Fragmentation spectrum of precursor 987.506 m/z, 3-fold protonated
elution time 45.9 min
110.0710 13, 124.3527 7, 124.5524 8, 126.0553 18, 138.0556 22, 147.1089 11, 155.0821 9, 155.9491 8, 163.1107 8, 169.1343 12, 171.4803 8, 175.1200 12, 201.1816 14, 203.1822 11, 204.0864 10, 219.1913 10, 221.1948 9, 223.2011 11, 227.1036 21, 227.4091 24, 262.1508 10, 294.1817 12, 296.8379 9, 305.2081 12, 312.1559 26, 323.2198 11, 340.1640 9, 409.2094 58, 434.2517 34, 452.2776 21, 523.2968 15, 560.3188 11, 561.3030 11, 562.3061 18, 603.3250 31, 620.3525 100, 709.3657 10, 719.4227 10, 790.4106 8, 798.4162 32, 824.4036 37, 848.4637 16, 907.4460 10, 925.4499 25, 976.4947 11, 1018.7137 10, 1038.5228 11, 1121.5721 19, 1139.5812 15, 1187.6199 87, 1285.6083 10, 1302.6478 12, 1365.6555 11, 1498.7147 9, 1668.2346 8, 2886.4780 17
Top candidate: [+304.2054]-EQFDTLTPEPPVDPNQEVPPGPPR (99%)
Modifications: an iTRAQ 8-plex tag on the N-terminus
Bonds covered: 14 of 23
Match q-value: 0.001
Order not fixed by the main ion series: F3-D4, P8-E9, P10-V12, P14-Q16, P20-P23
What each peak is:
620.3525 y6
1187.6199 y11
409.2094 int. PPVD
824.4036 b4
434.2517 b1
798.4162 y15^2
603.3250 y6-NH3
312.1559 int. PVD
925.4499 b5
227.1036 int. PE
1121.5721 b7-H2O
562.3061 b2
848.4637 y8
1139.5812 b7
523.2968 y5
175.1200 y1
294.1817 int. PPV
1302.6478 y12
1038.5228 b6
907.4460 b5-H2O
719.4227 y7
262.1508 y5^2
1285.6083 y12-NH3
155.0821 int. PG

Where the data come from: The origin of the sample is Capra hircus. Sample conditions: strain: Anhui white goat; material: ovary; itraq mix: prepubertal and pubertal ovaries. The digestion used trypsin. MS used: Q Exactive HF.